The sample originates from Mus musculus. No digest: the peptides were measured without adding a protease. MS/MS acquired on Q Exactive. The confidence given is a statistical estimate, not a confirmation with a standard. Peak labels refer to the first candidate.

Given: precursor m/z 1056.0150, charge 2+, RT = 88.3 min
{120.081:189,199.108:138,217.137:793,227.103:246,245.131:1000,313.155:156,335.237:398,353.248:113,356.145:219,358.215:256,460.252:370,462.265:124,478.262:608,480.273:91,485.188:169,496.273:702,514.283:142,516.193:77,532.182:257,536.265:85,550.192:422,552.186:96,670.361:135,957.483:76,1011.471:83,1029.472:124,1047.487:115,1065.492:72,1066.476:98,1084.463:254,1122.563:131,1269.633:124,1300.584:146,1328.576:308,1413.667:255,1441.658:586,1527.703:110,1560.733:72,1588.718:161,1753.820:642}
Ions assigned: {"y2 +FF": 313.155, "y5 +PFI": 670.361, "y9": 1122.563, "y10 +F": 1269.633, "y12 +EE": 1527.703, "y14 +PE": 1753.820, "b2 +ML": 245.131, "b3 +L": 358.215, "b12": 1441.658, "a2": 217.137, "a12": 1413.667, "precursor-NH3^2": 1047.487, "int. PE-CO": 199.108, "int. PE": 227.103, "int. PEE": 356.145, "int. PEEE": 485.188, "F immonium": 120.081}
Peptide matches:
  MLLPEEEFTVDHPFIFF: 90%
Formula: C103H143N19O27S | Precursor mass error: +1.6 ppm | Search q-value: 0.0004 | Observed mass: 2110.015 Da | Order not shown by the fragments: M1-L2, P4-E5, T9-H12, P13-I15